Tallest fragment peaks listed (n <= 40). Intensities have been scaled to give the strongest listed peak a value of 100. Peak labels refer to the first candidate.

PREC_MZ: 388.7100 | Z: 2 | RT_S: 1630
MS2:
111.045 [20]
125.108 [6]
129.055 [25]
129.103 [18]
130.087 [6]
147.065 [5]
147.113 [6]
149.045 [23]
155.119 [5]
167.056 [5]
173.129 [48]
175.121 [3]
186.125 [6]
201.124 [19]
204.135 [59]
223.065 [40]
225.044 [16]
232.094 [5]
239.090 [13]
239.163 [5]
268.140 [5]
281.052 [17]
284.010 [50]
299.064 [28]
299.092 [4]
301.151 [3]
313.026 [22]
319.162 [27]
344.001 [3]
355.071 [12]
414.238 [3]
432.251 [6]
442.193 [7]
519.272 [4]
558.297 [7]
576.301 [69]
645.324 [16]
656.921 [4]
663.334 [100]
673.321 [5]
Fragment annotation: 147.113 [y1 +K]; 204.135 [y2 +G]; 319.162 [y3 +D]; 432.251 [y4 +L]; 576.301 [y6 +GS]; 663.334 [y7 +S]; 201.124 [b2 +LS]; 129.103 [y1-18]; 130.087 [y1-17]; 186.125 [y2-18]; 301.151 [y3-18]; 414.238 [y4-18]; 645.324 [y7-18]; 173.129 [a2]; 232.094 [int SGS]
Sequences that fit:
- LSGSLDGK: very likely
Formula: C32H57N9O13
Error: -2.7 ppm
Intensity explained: 54%
Backbone bonds with an ion: 6 of 7
Protein: WD repeat-containing protein 44 (WDR44, Q5JSH3)
Stretches of unproven order: G3-S4

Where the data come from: Sample organism: Homo sapiens. Fragmented using HCD.